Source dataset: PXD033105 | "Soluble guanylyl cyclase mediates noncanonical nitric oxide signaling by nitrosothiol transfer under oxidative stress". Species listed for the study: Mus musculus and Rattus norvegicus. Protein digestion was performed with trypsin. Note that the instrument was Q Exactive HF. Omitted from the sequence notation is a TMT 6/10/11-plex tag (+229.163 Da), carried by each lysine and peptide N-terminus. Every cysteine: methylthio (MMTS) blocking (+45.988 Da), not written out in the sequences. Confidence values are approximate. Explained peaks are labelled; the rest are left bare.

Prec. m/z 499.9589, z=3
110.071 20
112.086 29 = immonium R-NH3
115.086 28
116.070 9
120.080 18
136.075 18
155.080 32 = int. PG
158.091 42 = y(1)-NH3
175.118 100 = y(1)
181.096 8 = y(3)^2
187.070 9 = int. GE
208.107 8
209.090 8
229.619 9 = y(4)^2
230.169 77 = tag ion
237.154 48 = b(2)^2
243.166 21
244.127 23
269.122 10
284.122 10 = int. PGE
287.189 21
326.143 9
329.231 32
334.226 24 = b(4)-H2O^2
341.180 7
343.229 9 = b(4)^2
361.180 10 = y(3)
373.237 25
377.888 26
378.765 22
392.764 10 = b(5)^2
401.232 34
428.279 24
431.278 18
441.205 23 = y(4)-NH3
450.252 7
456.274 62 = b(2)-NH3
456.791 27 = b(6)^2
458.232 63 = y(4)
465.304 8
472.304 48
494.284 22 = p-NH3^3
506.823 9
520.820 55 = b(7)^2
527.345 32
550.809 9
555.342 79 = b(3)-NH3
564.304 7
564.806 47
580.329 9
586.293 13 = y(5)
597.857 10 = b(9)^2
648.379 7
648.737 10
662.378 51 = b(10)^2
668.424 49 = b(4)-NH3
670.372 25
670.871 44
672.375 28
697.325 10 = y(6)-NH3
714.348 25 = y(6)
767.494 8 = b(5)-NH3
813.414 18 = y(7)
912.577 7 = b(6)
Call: SRVIVQQPGER [confident]
Formula: C61[13C]4H113N20[15N]O19
Theoretical neutral mass: 1496.8626 Da
Precursor mass error: -5.2 ppm
Share of listed intensity explained: 58%